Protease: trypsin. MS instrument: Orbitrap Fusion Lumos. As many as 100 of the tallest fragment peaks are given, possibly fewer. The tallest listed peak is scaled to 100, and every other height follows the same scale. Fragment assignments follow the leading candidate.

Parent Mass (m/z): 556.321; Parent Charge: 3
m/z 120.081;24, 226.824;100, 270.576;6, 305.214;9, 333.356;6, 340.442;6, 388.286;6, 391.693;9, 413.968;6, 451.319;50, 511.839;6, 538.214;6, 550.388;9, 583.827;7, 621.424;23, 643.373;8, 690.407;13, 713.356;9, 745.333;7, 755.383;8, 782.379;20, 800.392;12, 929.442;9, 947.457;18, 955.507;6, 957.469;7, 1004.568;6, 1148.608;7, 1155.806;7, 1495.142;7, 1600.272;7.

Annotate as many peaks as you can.
mz,ion
451.32,y1
550.39,y2
621.42,y3
713.36,b4
800.39,b5
947.46,b6
782.38,b5-H2O
929.44,b6-H2O
120.08,immonium F
305.21,whole tag

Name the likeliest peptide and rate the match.
(tmtpro)-GMGYSFVAVK(tmtpro)
Assignment confidence: 99%

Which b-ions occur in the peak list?
b4, b5 and b6.